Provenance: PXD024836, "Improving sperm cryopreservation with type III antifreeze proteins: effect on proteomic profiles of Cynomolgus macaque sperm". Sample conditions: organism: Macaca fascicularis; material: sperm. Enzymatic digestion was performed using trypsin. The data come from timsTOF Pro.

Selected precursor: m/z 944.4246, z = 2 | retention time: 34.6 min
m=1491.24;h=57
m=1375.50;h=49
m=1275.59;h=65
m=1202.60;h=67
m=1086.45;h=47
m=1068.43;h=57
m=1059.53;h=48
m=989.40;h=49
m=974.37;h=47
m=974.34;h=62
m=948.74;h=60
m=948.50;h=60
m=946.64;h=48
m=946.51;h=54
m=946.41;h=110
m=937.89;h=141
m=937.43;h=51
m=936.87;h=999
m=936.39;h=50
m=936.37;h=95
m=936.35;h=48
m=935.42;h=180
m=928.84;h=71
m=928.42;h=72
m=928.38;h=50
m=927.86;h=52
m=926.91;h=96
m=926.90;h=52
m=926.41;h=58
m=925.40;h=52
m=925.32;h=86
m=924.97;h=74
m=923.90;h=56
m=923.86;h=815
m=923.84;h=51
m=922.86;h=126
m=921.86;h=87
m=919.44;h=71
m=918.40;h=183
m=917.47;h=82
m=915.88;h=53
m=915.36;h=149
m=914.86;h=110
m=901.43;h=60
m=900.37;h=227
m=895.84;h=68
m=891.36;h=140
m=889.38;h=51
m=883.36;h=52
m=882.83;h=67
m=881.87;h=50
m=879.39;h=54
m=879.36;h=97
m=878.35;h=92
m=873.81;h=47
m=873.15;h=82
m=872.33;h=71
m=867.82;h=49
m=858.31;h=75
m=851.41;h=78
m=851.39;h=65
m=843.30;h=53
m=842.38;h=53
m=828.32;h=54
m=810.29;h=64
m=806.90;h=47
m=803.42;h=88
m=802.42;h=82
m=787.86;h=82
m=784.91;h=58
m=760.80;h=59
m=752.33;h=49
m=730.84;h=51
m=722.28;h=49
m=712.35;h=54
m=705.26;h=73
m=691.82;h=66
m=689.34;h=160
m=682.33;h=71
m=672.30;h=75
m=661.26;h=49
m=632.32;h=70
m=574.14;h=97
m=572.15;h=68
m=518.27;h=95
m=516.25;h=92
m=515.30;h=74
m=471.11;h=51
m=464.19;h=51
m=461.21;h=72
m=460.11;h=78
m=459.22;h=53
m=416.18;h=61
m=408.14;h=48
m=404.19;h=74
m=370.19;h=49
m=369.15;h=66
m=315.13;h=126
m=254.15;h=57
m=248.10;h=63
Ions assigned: y4 (518.27); y5 (632.32); y6 (689.34); y7 (802.42); y17^2+ (851.41); b4 (315.13); b8 (705.26); b11 (989.40); b12 (1086.45); y6-NH3 (672.30); y13-NH3^2+ (691.82); y17-H2O^2+ (842.38); b10-H2O (858.31); b12-H2O (1068.43); precursor-H2O^2+ (935.42)
Call: DAAGSSSEGNLN(-nh3)LGNLEEK
Posterior probability: 30%
Also possible: DAAGSSSEGN(-nh3)LNLGNLEEK - 10%; anything else - 60%
The doubt is over which residue is modified.
Measured neutral mass: 1886.835 Da